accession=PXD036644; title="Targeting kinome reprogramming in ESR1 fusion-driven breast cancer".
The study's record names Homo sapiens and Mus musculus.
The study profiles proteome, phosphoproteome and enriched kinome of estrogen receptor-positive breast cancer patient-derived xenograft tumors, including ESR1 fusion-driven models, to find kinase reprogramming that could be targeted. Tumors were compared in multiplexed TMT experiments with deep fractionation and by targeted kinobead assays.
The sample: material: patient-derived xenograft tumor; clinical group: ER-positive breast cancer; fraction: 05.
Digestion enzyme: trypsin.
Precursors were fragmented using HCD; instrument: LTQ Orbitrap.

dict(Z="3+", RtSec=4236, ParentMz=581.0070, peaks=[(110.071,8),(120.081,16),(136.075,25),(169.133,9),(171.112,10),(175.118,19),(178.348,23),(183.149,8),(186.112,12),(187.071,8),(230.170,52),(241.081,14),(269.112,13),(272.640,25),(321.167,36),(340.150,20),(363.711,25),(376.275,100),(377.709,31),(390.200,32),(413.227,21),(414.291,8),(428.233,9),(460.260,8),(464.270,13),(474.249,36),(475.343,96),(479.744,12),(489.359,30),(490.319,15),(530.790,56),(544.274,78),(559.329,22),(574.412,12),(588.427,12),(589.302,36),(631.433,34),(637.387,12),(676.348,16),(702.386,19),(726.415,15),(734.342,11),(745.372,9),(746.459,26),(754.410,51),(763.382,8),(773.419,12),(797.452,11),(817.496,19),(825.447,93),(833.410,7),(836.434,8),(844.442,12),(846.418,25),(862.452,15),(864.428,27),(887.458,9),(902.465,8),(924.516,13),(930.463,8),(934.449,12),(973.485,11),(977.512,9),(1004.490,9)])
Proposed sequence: (tmt)-C(cam)PGPLAVAN(deam)GVVK(tmt)
Conf.: 0.99
Modified residues: a TMT 6/10/11-plex tag on the N-terminus, carbamidomethylation on C1, deamidation on N9 and a TMT 6/10/11-plex tag on K13; Formula: C72[13C]8H135N17[15N]2O21S; Calculated monoisotopic mass: 1740.0010 Da; Matched intensity: 43%; Bonds covered: 10 of 12; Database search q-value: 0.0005; Protein's organism: Homo sapiens; Neutral mass: 1739.999 Da; Residues the ladder does not order: P2-G3, P4-L5
Interpreted peaks: 230.170 [tag ion], 376.275 [y(1)], 390.200 [b(1)], 475.343 [y(2)], 544.274 [b(3)], 574.412 [y(3)], 631.433 [y(4)], 726.415 [a(5)], 746.459 [y(5)], 754.410 [b(5)], 797.452 [a(6)], 817.496 [y(6)], 825.447 [b(6)], 924.516 [b(7)]